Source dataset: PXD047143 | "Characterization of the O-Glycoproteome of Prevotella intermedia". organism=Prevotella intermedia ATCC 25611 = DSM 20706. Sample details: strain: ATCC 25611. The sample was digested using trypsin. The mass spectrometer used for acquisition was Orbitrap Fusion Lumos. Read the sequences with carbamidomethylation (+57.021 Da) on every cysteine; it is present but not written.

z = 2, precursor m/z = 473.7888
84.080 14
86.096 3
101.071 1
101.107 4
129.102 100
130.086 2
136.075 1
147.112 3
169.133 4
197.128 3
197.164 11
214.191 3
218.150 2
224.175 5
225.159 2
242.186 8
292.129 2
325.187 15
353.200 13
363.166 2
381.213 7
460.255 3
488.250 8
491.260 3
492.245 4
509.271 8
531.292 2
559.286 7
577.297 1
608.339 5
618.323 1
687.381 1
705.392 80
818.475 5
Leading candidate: KIPVQYAK
Certainty: 0.99
Not ruled out: none
Calculated monoisotopic mass: 945.5648 Da | Source protein: Protein translocase subunit SecY (secY, A0A0H5B617) | Protein's organism: Prevotella intermedia | Neutral mass: 945.563 Da | Order taken from the database: none
Interpreted peaks: y(1) = 147.112 | y(2) = 218.150 | y(3) = 381.213 | y(4) = 509.271 | y(5) = 608.339 | y(6) = 705.392 | y(6)²⁺ = 353.200 | y(7) = 818.475 | b(2) = 242.186 | y(1)-H2O = 129.102 | y(1)-NH3 = 130.086 | y(4)-H2O = 491.260 | y(4)-NH3 = 492.245 | b(2)-H2O = 224.175 | b(2)-NH3 = 225.159 | a(1) = 101.107 | a(2) = 214.191 | PV-CO internal = 169.133 | PV internal = 197.128 | QY internal = 292.129 | PVQ internal = 325.187 | QYA internal = 363.166 | PVQY internal = 488.250 | PVQYA internal = 559.286 | Imm-K-NH3 = 84.080 | Imm-L/I = 86.096 | Imm-Q = 101.071 | Imm-Y = 136.075